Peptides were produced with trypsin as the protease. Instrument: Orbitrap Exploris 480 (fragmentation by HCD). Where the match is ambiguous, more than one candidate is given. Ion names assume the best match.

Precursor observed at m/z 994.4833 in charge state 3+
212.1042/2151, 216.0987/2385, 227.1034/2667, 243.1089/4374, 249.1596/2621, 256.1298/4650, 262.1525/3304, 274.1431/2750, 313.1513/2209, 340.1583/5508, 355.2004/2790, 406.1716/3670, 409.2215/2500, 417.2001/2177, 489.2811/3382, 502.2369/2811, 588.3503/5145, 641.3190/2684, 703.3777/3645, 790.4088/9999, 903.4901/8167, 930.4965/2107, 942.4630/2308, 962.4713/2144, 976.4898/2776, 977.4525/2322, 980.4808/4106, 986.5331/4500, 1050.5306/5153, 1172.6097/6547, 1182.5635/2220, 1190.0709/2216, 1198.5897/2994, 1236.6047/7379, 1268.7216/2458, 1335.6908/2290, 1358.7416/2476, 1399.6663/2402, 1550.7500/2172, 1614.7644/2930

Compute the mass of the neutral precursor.
2980.428 Da, found by subtracting 1.00728 from the m/z and multiplying the difference by 3.

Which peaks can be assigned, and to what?
- 262.1525: y2
- 489.2811: y4
- 588.3503: y5
- 703.3777: y6
- 790.4088: y7
- 903.4901: y8
- 1050.5306: y9
- 1236.6047: y10
- 1399.6663: y11
- 1614.7644: y13
- 1190.0709: y21++
- 274.1431: b3
- 942.4630: b10
- 986.5331: y9-CH4SO
- 1172.6097: y10-CH4SO
- 256.1298: b3-H2O
- 355.2004: b4-H2O
- 212.1042: internal PN
- 216.0987: internal NT
- 243.1089: internal GGQ
- 313.1513: internal PNT
- 417.2001: internal SVET

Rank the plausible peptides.
SVSVETPGGQPNTLNTYWM(ox)LSDVNLSR
Probability: 0.99
Runners-up: none close